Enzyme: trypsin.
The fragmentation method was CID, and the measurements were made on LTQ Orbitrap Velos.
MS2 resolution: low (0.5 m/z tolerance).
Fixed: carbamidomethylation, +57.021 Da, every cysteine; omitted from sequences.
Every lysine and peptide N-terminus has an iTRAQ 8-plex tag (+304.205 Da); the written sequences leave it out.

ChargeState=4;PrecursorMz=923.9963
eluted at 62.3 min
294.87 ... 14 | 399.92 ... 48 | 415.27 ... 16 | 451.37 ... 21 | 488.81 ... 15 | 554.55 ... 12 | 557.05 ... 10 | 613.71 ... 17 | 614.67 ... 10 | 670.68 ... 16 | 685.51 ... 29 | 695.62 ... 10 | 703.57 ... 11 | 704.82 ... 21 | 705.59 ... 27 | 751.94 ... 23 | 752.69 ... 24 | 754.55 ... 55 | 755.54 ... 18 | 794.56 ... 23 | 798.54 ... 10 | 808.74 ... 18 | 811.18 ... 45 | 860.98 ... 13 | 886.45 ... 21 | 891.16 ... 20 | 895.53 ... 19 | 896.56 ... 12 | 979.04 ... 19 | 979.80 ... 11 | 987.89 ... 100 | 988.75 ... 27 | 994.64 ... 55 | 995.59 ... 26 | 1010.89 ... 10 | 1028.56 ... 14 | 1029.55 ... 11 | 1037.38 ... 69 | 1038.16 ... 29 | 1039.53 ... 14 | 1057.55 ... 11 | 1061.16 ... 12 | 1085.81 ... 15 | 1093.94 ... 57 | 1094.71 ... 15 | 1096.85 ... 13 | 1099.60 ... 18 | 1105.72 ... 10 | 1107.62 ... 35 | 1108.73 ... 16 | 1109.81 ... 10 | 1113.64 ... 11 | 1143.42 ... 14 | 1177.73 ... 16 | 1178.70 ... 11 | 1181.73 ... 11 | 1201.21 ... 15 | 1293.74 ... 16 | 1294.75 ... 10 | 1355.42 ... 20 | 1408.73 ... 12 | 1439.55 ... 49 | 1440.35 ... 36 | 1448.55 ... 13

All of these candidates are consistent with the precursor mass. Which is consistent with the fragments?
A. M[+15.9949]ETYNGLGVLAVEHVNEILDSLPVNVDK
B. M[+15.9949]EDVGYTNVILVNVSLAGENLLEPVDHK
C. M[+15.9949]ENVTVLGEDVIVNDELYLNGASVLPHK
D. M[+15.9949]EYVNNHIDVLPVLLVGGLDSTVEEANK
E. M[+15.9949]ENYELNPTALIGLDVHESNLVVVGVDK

It's C: M[+15.9949]ENVTVLGEDVIVNDELYLNGASVLPHK. Tally of matched b and y ions: 2 for A, 5 for B, 22 for C, 8 for D and 6 for E.

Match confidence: high, 99%
Explained peaks:
294.87: y2(2+)
399.92: y4(2+)
451.37: y1
557.05: y8(2+)
670.68: y10(2+)
685.51: y3
754.55: b11(2+)
794.56: b4
798.54: y4
808.74: y12(2+)
811.18: b12(2+)
895.53: b5
896.56: b5 13C
987.89: y15(2+)
994.64: b6
995.59: b6 13C
1037.38: y16(2+)
1039.53: b16(2+)
1093.94: y17(2+)
1107.62: b7
1108.73: b7 13C
1143.42: y18(2+)
1177.73: b18(2+)
1293.74: b9 or y21(2+)
1355.42: b22(2+)
1408.73: b10
1439.55: b24-18(2+)
1448.55: b24(2+)